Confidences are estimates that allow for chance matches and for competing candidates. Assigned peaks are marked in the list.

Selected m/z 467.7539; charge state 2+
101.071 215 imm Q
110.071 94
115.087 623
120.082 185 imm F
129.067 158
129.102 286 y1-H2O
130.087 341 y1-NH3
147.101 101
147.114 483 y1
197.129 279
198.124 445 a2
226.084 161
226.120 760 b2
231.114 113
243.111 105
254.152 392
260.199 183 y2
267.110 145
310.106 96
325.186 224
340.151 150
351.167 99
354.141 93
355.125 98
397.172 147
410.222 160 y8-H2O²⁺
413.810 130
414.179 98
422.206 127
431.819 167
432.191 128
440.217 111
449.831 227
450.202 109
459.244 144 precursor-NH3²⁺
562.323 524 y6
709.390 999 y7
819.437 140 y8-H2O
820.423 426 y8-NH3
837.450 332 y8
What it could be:
1. PQFGGSTIK	0.99
Molecular formula: C42H67N11O13 | Explained intensity: 57% | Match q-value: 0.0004 | Protein: 10 kDa heat shock protein, mitochondrial (HSP10, P38910) | Taxon: Saccharomyces cerevisiae | Observed mass: 933.493 Da | Residues whose order the peaks leave open: G4-T7

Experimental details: The sample originates from Saccharomyces cerevisiae. Experimental condition: material: mitochondria; genotype: wild type; method: Orbitrap Exploris 480, DDA positive mode. The digestion used trypsin. Note that fragmentation was by HCD.